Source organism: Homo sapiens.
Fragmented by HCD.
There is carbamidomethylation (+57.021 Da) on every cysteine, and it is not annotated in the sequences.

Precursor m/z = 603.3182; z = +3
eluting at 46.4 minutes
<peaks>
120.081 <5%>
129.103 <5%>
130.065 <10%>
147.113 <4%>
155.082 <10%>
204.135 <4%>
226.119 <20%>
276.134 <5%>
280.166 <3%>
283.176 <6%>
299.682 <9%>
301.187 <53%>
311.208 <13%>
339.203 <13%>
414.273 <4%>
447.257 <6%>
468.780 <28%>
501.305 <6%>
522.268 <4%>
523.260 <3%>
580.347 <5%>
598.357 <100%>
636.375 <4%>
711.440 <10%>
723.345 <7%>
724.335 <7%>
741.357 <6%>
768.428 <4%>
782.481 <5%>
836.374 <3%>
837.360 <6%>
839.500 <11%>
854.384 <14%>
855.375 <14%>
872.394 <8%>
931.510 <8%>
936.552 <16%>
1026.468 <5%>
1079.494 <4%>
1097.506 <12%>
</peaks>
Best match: GPNTGLSGGMPGALPSLPGK
Confidence: 99%
Other candidates: none close
Modified residues: none
Bonds covered: 12 of 19
Protein's organism: Homo sapiens
Measured neutral mass: 1806.933 Da
Order not fixed by the main ion series: G1-P2, N3-G9
Ions assigned:
129.103 y1-H2O
147.113 y1
155.082 b2
204.135 y2
226.119 int(PGA)
283.176 y3-H2O
299.682 y6 2+
301.187 y3
339.203 int(PGAL)
414.273 y4
468.780 y10 2+
501.305 y5
522.268 b6-H2O
580.347 y6-H2O
598.357 y6
711.440 y7
723.345 b9-H2O
741.357 b9
782.481 y8
839.500 y9
854.384 b10-H2O
855.375 b10-NH3
872.394 b10
936.552 y10
1026.468 b12
1079.494 b13-H2O
1097.506 b13